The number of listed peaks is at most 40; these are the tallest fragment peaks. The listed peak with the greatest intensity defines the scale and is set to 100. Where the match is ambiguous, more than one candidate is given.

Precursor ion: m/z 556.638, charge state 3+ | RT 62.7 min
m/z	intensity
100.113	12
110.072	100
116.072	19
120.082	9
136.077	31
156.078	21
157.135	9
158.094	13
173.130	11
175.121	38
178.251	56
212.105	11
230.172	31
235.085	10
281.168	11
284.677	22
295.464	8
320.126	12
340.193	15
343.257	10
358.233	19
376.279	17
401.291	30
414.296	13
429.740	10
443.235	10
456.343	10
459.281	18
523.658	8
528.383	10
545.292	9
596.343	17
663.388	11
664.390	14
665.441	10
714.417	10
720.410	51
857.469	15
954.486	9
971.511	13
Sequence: [TMT6plex]-QTHTNHGFDILR
Est. probability: 0.99
Modifications: a TMT 6/10/11-plex tag on the N-terminus | Chemical formula: C70[13C]4H115N22[15N]O21 | Share of listed intensity explained: 53% | Source protein: Metal dependent phosphohydrolase (Dhaf_1030, B8FZL6) | Residues: 189-200 | Species: Desulfitobacterium hafniense | Residues whose order the peaks leave open: F8-D9
Annotated peaks: {"110.072": "immonium H", "720.410": "y(6)", "175.121": "y(1)", "230.172": "cleaved tag", "401.291": "y(3)", "358.233": "b(1)", "459.281": "b(2)", "596.343": "b(3)", "340.193": "b(4)-H2O++", "857.469": "y(7)", "158.094": "y(1)-NH3", "971.511": "y(8)", "320.126": "GFD internal", "663.388": "y(5)", "120.082": "immonium F", "954.486": "y(8)-NH3"}

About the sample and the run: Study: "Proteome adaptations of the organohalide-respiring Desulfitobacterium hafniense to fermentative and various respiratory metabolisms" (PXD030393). The sample originates from Desulfitobacterium hafniense DCB-2. Conditions of this sample: strain: DCB-2; material: cells; extract: OFF-Gel peptide fraction; fraction: 10. Protein cleavage by trypsin. Data were collected with HCD fragmentation on Orbitrap Fusion Lumos.